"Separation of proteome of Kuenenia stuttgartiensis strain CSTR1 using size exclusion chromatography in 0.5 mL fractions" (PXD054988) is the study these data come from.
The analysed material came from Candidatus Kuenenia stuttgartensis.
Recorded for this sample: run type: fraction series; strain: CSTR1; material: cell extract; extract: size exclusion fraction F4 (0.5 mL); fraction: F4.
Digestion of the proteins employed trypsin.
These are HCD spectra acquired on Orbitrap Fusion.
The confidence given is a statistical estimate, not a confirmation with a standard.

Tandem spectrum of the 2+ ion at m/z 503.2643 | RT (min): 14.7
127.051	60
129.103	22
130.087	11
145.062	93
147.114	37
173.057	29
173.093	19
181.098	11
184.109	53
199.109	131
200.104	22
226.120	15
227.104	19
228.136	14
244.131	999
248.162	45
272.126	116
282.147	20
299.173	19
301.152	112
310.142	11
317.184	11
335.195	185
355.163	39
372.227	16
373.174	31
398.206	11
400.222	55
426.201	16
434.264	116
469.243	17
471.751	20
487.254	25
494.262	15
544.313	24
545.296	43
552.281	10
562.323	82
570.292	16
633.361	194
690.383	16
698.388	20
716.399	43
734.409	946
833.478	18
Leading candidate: (cam)-DVTAQVSTK (0.85)
PTMs: carbamidomethylation on the N-terminus | Mass error: +0.2 ppm | Intensity explained: 88% | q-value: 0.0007 | Taxon: Kuenenia stuttgartiensis | Order not fixed by the main ion series: none
Fragment matches: y1-H2O (129.103), y1-NH3 (130.087), a1 (145.062), y1 (147.114), b1 (173.057), TA internal (173.093), AQ internal (200.104), QV internal (228.136), a2 (244.131), y2 (248.162), b2 (272.126), AQV internal (299.173), TAQ internal (301.152), y6^2 (317.184), y3 (335.195), b3-H2O (355.163), b3 (373.174), VTAQ internal (400.222), b4-H2O (426.201), y4 (434.264), parent-H2O^2 (494.262), y5-H2O (544.313), y5-NH3 (545.296), y5 (562.323), y6 (633.361), y7-H2O (716.399), y7 (734.409), y8 (833.478)